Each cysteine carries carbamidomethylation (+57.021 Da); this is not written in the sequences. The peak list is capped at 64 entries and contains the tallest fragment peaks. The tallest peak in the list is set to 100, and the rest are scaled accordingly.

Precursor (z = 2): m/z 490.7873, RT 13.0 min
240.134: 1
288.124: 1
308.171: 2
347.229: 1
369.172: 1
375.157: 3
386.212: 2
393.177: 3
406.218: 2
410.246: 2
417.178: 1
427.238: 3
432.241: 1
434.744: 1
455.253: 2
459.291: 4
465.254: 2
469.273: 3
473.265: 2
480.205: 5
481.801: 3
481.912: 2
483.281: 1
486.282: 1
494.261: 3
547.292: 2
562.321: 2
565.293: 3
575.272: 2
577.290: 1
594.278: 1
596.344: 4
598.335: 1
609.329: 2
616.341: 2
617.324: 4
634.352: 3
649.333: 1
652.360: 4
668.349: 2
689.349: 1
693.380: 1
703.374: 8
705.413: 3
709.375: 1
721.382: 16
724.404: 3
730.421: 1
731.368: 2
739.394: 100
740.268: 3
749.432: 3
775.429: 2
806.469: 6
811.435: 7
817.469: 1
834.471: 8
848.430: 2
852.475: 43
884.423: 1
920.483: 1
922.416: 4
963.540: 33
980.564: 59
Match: KISGTFSIK - 0.99
Molecular formula: C45H77N11O13 | Monoisotopic mass: 979.5702 Da | Matched intensity: 51% | Bond coverage: 6 of 8 | Species: Periconia digitata | Precursor neutral mass: 979.560 Da | Stretches of unproven order: G4-F6
Peak annotations: 347.229 [y3+], 652.360 [y6+], 739.394 [y7+], 852.475 [y8+], 634.352 [b6+], 721.382 [b7+], 834.471 [b8+], 469.273 [b5-H2O+], 616.341 [b6-H2O+], 617.324 [b6-NH3+], 703.374 [b7-H2O+], 806.469 [a8+], 393.177 [int SGTF]

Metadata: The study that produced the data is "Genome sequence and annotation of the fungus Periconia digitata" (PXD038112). The sample was prepared from Periconia digitata. Experimental condition: strain: Y3 (CNCM I-4278); material: mycelium. The protease here was trypsin. Mass spectrometer used: timsTOF Pro.